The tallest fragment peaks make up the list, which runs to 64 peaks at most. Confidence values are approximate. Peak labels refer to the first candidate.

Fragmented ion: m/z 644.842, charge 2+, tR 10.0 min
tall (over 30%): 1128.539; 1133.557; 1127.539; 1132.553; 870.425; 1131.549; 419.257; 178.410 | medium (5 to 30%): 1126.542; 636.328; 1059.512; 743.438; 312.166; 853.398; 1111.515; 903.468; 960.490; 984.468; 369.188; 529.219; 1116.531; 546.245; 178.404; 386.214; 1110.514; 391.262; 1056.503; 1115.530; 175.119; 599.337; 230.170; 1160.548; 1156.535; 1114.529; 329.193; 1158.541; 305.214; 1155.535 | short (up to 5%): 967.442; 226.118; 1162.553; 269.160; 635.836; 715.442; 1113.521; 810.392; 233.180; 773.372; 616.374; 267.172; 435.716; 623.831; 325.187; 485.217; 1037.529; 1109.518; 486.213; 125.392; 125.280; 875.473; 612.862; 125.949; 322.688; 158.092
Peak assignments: 175.119 [y1 +R] | 329.193 [y3 +PG] | 386.214 [y4 +G] | 546.245 [y5 +C[Carbamidomethyl]] | 773.372 [y7 +QV] | 870.425 [y8 +P] | 435.716 [y8^2+] | 419.257 [b1 +[TMTpro]-N] | 743.438 [b4 +PQV] | 903.468 [b5 +C[Carbamidomethyl]] | 960.490 [b6 +G] | 158.092 [y1-NH3] | 312.166 [y3-NH3] | 369.188 [y4-NH3] | 529.219 [y5-NH3] | 853.398 [y8-NH3] | 391.262 [a1] | 616.374 [a3] | 715.442 [a4] | 875.473 [a5] | 635.836 [prec-H2O^2+] | 636.328 [prec-NH3^2+] | 325.187 [PQV internal] | 485.217 [PQVC[Carbamidomethyl] internal] | 305.214 [cleaved tag]
Peptide: [TMTpro]-NPQVC[Carbamidomethyl]GPGR
Confidence: 99%
Modifications: a TMTpro tag on the N-terminus and carbamidomethylation on C5 | Molecular formula: C47[13C]7H90N16[15N]2O16S | Calculated monoisotopic mass: 1287.6678 Da | Explained intensity: 29% | Backbone bonds with an ion: 6 of 8 | Protein match: Latent-transforming growth factor beta-binding protein 4 (LTBP4, Q8N2S1)

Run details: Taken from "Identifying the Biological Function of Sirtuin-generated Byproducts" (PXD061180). Species: Homo sapiens. Conditions of this sample: strain: HCT116; material: cell lysate; extract: soluble fraction after 48-58 °C heat gradient; multiplexed treatments: water control, O-acetyl-ADP-ribose, ADP-ribose, nicotinamide, NAD, AMP (1 mM each). Proteins were digested with trypsin. Instrument = Orbitrap Fusion Lumos; fragmentation = HCD.